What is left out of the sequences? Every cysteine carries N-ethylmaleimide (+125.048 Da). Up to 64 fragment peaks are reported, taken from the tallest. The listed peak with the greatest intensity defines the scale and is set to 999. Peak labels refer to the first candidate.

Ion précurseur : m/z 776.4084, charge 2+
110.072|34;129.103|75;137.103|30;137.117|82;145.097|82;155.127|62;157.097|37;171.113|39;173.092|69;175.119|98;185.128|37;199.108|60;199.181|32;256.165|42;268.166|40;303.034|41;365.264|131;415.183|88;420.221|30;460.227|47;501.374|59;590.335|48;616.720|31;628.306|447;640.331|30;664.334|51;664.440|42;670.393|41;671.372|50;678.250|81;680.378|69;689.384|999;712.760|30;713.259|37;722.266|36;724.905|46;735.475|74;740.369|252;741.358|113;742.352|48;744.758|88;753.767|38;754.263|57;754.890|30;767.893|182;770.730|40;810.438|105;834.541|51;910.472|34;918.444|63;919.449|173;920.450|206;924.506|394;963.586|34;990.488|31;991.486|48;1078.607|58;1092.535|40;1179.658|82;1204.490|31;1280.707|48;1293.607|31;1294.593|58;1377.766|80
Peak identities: y1 175.119, y8 924.506, b5 628.306, y7-NH3 810.438, p-NH3(2+) 767.893, immonium H 110.072
Assignment: RLENDPLFAHPSR - 60% or something else - 40%
Observed mass: 1550.802 Da

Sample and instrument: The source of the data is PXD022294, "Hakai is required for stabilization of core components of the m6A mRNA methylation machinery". The sample was sourced from Drosophila melanogaster. Conditions of this sample: strain: S2R+; material: cells; silac mix: Hakai knockdown (heavy) vs lacZ control knockdown (light), forward. The enzyme used for digestion was trypsin. Data were collected with HCD fragmentation on Q Exactive Plus.